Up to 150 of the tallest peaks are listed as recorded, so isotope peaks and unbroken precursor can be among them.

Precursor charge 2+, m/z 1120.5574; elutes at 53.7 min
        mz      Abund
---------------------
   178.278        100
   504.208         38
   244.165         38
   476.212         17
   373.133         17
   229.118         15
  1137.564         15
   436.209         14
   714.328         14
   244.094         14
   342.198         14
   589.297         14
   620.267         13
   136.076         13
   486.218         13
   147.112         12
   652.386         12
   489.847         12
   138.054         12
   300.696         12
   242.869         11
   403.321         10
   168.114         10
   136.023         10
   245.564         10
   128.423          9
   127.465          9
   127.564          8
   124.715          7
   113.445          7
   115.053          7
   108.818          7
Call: LDLNEELYLGGYPDYGAIPK
Conf.: probable
Lower-ranked matches: -
Modified residues: none
Calculated monoisotopic mass: 2239.1049 Da
Share of listed intensity explained: 37%
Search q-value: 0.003
Organism: Homo sapiens
Neutral mass: 2239.100 Da
Residues the ladder does not order: L1-D2, N4-E6, L7-L9, G10-I18
Labelled peaks: y1 147.11, y2 244.17, y11 1137.56, b2 229.12, b3 342.20, b6 714.33, internal NEE 373.13, internal LNEE 486.22, internal PDYGA 504.21, imm(Y) 136.08

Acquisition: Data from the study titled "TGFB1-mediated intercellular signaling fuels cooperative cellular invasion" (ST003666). Taxonomy: Homo sapiens. Sample details: material: conditioned medium; strain: follower subpopulation. For digestion, trypsin was used. Instrument and fragmentation method: Thermo Orbitrap Fusion Lumos Tribrid, HCD.